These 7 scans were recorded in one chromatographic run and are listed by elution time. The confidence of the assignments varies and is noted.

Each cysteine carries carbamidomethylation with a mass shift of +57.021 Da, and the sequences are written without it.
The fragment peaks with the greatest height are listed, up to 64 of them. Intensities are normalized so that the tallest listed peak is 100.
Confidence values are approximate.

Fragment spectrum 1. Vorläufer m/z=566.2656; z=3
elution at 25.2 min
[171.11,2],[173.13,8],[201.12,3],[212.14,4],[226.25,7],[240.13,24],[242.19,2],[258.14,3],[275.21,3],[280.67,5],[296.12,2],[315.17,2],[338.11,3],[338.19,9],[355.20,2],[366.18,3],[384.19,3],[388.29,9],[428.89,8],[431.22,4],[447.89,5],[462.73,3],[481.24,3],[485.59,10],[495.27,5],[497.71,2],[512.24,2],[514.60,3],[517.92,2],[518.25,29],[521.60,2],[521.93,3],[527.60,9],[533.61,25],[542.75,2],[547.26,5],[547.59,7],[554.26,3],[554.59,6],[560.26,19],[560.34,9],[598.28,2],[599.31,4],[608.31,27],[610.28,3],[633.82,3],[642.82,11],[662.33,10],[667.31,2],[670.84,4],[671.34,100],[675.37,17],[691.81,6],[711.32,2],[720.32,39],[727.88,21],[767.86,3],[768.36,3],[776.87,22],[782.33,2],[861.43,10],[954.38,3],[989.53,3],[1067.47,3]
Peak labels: -
What it could be: unidentified

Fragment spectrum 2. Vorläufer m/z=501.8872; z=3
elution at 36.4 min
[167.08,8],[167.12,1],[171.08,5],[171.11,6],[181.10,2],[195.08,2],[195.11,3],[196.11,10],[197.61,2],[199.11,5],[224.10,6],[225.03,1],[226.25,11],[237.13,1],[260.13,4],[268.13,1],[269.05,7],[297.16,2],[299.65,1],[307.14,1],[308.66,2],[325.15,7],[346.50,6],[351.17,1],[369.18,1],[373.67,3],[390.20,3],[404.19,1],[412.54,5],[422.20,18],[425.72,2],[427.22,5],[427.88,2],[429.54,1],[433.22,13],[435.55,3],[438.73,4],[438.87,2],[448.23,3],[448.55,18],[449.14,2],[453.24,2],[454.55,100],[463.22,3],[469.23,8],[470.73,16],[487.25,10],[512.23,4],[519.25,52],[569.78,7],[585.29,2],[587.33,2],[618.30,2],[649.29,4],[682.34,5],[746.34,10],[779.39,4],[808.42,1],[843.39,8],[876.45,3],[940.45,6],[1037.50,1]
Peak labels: -
What it could be: no confident match

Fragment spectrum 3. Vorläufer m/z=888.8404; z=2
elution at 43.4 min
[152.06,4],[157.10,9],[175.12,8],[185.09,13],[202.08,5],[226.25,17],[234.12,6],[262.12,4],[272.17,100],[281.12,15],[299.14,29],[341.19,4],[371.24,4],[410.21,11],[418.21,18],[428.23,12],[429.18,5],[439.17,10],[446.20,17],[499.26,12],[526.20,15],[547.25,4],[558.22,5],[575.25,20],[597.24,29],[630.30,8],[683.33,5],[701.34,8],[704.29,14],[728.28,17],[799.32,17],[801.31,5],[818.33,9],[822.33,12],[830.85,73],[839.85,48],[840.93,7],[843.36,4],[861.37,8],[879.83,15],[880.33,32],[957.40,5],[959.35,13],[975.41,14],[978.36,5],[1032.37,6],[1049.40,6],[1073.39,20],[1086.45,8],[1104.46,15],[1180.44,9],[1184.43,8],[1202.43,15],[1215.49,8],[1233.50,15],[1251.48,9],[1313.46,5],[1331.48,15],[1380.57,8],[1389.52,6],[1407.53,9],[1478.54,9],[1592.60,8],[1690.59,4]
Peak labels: 272.17 [y2], 839.85 [prec-H3PO4++], 880.33 [prec-NH3++], 299.14 [b3], 597.24 [y5], 575.25 [b5], 1073.39 [y9], 418.21 [a4], 799.32 [y7], 728.28 [y6], 446.20 [b4], 281.12 [b3-H2O], 1331.48 [y11], 526.20 [y4], 1202.43 [y10], 1104.46 [y10-H3PO4], 1233.50 [y11-H3PO4], 879.83 [prec-H2O++], 975.41 [y9-H3PO4], 704.29 [b6], 959.35 [y8], 185.09 [b2], 499.26 [y5-H3PO4], 428.23 [y4-H3PO4], 439.17 [y3], 1478.54 [y12], 1251.48 [b11], 1407.53 [b13-H3PO4], 157.10 [a2], 818.33 [b7], 1180.44 [b10], 701.34 [y7-H3PO4], 630.30 [y6-H3PO4], 175.12 [y1], 861.37 [y8-H3PO4], 1380.57 [y12-H3PO4], 1184.43 [y10-H2O], 234.12 [int. NF-CO], 1049.40 [b9], 1032.37 [b9-NH3], 801.31 [b7-NH3], 429.18 [b4-NH3], 1313.46 [y11-H2O], 978.36 [b8], 558.22 [b5-NH3], 202.08 [int. SN], 262.12 [int. NF], 547.25 [a5], 341.19 [y3-H3PO4]
What it could be:
  PSNFEENCAMASS[+79.9663]PR - probable, 90%
Modified residues: phosphorylation on S13 | Calculated monoisotopic mass: 1775.6644 Da | Backbone bonds with an ion: 13 of 14

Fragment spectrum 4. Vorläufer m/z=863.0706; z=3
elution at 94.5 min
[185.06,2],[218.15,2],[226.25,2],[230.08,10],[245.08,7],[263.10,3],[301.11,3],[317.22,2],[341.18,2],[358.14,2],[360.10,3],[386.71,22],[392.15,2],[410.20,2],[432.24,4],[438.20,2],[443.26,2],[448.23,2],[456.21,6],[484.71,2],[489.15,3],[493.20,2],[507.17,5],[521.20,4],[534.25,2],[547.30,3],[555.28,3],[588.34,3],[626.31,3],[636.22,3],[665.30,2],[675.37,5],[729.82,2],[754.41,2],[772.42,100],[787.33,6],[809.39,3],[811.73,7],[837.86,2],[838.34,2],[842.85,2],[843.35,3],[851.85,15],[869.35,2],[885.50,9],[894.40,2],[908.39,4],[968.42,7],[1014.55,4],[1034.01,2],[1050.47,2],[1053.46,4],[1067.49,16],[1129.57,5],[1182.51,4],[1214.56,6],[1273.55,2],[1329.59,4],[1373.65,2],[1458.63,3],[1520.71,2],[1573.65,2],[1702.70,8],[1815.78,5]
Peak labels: -
What it could be: no reliable match
Some peaks fit a peptide that may have been co-isolated: NNAGYPHNVVFDEDEIPSGVDVAK [z=3] - 218.15 [y2], 317.22 [y3], 432.24 [y4], 588.34 [y6], 675.37 [y7], 772.42 [y8], 885.50 [y9], 1014.55 [y10], 1129.57 [y11], 1373.65 [y13], 1520.71 [y14]

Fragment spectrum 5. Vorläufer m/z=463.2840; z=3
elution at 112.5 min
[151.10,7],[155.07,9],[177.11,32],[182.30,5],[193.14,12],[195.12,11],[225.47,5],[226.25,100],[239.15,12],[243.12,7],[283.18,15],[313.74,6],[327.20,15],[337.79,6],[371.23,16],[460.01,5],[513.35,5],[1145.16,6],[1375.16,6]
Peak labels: -
What it could be: unassigned

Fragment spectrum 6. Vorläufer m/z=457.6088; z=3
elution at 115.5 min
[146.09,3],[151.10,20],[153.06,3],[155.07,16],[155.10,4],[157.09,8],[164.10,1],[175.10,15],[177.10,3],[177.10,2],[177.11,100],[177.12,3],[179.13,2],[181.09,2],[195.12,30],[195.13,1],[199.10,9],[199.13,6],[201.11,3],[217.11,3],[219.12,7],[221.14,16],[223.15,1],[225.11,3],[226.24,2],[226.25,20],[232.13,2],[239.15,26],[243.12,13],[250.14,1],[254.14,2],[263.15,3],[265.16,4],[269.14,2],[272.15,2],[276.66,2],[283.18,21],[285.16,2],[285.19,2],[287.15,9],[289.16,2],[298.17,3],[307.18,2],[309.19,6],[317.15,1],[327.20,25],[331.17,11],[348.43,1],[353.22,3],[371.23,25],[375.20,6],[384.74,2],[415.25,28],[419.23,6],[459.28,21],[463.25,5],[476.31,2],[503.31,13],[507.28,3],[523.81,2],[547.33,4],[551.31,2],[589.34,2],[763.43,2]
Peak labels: -
What it could be: not identified

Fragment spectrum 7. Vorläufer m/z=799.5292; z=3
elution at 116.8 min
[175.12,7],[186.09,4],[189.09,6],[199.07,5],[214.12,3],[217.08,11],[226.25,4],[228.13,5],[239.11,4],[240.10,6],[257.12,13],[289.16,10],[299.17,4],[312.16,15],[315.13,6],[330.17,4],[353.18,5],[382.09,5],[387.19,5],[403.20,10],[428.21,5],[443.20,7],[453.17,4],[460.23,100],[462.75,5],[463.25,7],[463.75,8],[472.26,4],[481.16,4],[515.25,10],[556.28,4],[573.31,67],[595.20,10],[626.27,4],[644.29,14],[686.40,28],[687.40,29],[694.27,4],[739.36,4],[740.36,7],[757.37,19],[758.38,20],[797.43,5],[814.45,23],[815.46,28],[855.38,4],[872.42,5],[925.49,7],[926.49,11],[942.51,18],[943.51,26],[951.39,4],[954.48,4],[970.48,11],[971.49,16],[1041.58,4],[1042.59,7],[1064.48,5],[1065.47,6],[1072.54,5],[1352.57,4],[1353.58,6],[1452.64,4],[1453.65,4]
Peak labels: -
What it could be: no peptide assigned

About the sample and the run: The sample is from Arabidopsis thaliana. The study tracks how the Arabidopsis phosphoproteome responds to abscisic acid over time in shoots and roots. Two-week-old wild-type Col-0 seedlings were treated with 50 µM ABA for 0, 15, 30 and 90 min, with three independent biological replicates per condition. Recorded for this sample: strain: Col-0; genotype: wild type; material: shoot; treatment: abscisic acid (ABA); dose: 50 µM; time: 90 min; extract: phosphopeptide enrichment (HAMMOC). The peptides result from digestion with trypsin. Mass spectrometer Q Exactive, fragmentation HCD.